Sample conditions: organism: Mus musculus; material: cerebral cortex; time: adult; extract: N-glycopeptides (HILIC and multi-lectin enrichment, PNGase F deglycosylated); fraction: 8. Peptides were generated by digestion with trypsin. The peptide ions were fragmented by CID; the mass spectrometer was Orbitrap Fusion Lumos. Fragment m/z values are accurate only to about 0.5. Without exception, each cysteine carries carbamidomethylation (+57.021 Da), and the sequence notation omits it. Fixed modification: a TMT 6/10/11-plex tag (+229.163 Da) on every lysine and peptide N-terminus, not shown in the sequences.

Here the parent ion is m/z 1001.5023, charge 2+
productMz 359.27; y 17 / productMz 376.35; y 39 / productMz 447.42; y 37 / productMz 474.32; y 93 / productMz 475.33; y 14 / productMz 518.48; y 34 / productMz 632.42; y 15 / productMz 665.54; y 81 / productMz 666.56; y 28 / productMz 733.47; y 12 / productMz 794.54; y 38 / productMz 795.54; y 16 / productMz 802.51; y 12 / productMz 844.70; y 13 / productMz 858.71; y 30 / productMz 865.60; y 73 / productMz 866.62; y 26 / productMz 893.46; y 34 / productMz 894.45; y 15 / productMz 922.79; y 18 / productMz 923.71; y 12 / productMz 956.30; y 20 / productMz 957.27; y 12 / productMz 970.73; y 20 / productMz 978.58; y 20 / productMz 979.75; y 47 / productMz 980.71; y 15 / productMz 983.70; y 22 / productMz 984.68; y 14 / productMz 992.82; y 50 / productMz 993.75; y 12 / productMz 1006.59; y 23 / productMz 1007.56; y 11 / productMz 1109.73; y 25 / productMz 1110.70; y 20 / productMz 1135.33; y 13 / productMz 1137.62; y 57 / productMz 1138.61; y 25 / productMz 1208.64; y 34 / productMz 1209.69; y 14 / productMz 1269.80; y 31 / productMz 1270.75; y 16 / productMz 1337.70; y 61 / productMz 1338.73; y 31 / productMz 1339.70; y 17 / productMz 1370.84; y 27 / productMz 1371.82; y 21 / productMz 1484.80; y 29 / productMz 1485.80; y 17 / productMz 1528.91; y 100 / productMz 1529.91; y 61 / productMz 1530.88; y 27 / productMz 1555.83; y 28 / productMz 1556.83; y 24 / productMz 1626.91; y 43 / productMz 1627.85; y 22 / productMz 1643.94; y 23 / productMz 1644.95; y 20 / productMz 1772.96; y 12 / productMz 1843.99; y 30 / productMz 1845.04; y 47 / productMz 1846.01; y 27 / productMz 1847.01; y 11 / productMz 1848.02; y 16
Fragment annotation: [(359.27, "b1"), (376.35, "y1"), (447.42, "y2"), (474.32, "b2"), (475.33, "b2+i"), (518.48, "y3"), (632.42, "b4"), (665.54, "y4"), (666.56, "y4+i"), (733.47, "b5"), (794.54, "y5"), (795.54, "y5+i"), (865.60, "y6"), (866.62, "y6+i"), (893.46, "b6"), (894.45, "b6+i"), (978.58, "a7 or y7-H2O"), (992.82, "parent-H2O(2+)"), (1006.59, "b7"), (1007.56, "b7+i"), (1109.73, "y8"), (1110.70, "y8+i"), (1137.62, "b8"), (1138.61, "b8+i"), (1208.64, "b9"), (1209.69, "b9+i"), (1269.80, "y9"), (1270.75, "y9+i"), (1337.70, "b10"), (1338.73, "b10+i"), (1370.84, "y10"), (1371.82, "y10+i"), (1484.80, "b11"), (1485.80, "b11+i"), (1528.91, "y12"), (1529.91, "y12+i"), (1555.83, "b12"), (1556.83, "b12+i"), (1626.91, "b13"), (1627.85, "b13+i"), (1643.94, "y13"), (1644.95, "y13+i")]
Likeliest peptide: EN[+0.9840]GTTCLMAEFAAK - 99%
Error: -2.6 ppm; Share of listed intensity explained: 76%; Backbone bonds with an ion: 12 of 13; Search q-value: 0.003; Neutral mass: 2000.990 Da